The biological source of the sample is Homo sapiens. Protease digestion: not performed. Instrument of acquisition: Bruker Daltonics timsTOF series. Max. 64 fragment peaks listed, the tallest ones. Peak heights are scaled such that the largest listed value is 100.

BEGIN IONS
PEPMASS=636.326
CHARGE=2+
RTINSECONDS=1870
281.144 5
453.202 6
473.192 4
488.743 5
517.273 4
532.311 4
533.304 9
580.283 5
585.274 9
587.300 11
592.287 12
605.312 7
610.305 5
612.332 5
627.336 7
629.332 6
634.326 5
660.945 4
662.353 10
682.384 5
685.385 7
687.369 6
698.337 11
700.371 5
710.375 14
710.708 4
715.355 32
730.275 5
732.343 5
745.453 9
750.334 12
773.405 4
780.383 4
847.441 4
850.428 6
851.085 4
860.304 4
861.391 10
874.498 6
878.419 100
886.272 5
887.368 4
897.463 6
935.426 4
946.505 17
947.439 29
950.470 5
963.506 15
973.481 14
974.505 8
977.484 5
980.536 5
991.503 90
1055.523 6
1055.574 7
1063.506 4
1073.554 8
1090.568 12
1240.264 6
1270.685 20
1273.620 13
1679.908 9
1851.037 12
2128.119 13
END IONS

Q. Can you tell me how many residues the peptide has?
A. Number of residues: 10.

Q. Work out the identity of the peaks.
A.
* 281.144 = y2 +VY
* 1055.574 = y8
* 587.300 = b5
* 715.355 = b6 +Q
* 878.419 = b7 +Y
* 991.503 = b8 +L
* 1090.568 = b9 +V
* 698.337 = b6-NH3
* 861.391 = b7-NH3
* 973.481 = b8-H2O
* 1073.554 = b9-NH3
* 687.369 = a6
* 850.428 = a7
* 963.506 = a8
* 533.304 = int(KIQY)

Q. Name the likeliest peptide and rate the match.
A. {"SEEKIQYLVY": "confident"}

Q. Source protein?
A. Mitogen-activated protein kinase 13 (MAPK13, O15264), residues 123 to 132.

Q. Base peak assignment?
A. m/z 878.419 corresponds to b7, i.e. the first 7 residues (SEEKIQY), charge 1+.

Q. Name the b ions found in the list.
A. b5, b6, b7, b8 and b9.